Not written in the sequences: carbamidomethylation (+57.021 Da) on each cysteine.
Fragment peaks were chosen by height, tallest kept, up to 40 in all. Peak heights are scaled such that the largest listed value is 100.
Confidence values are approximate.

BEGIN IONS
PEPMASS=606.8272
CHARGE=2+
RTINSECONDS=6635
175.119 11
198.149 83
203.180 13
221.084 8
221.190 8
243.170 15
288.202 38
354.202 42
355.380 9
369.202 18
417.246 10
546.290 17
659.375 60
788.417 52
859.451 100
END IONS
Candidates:
1. DLPVELEELR (confidence 99%)
PTMs: none | Matched intensity: 39% | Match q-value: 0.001 | From protein: Lysine-specific demethylase 5D (Kdm5d, Q62240) | Position in protein: 1056-1065 | Organism: Mus musculus | Observed mass: 1211.640 Da | Stretches of unproven order: D1-V4
Fragment annotation: {"y1": 175.12, "y2": 288.20, "y3": 417.25, "y4": 546.29, "y5": 659.38, "y6": 788.42}

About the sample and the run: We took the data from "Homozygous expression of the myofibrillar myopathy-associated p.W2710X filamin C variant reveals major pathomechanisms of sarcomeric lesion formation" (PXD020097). The sample analysed here came from Mus musculus. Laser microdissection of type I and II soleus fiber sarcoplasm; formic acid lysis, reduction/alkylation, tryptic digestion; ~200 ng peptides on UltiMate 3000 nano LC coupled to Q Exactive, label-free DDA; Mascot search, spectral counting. Recorded for this sample: material: soleus muscle fiber sarcoplasm, laser-microdissected; extract: tryptic digest. Digestion protease: trypsin. The instrument in this experiment was Q Exactive.